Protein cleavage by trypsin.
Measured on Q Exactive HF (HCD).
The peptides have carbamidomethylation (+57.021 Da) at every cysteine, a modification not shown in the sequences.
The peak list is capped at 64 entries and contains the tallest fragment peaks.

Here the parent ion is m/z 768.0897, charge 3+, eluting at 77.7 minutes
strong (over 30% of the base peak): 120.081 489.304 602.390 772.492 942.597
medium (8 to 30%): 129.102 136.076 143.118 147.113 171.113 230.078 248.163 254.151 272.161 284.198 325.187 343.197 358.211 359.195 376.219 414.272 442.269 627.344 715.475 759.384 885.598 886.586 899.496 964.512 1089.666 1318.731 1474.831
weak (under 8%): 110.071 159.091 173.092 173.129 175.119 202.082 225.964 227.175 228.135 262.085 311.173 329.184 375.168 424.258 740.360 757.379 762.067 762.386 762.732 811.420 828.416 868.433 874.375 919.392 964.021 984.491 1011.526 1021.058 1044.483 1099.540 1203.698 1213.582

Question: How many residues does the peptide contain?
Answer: Peptide length = 23 residues.

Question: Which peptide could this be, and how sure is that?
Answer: GLTAVSNNAGVDNFGLGLLLQTK
Confidence in the match: 90%
Alternative assignments: n/a

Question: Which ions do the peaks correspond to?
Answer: 772.492 is y7, 942.597 is y9, 120.081 is immonium F, 602.390 is y5, 489.304 is y4, 143.118 is a2, 343.197 is b4, 325.187 is b4-H2O, 442.269 is b5, 171.113 is b2, 248.163 is y2, 272.161 is b3, 376.219 is y3, 129.102 is y1-H2O, 715.475 is y6, 254.151 is b3-H2O, 1318.731 is y12, 414.272 is a5, 147.113 is y1, 284.198 is internal LGL, 230.078 is internal DN, 1474.831 is y14, 1089.666 is y10, 358.211 is y3-H2O, 359.195 is y3-NH3, 740.360 is b8-NH3, 1213.582 is b13, 424.258 is b5-H2O, 228.135 is internal AGV, 1203.698 is y11, 173.092 is internal TA, 1099.540 is b12, 202.082 is internal SN, 227.175 is internal LL, 757.379 is b8, 828.416 is b9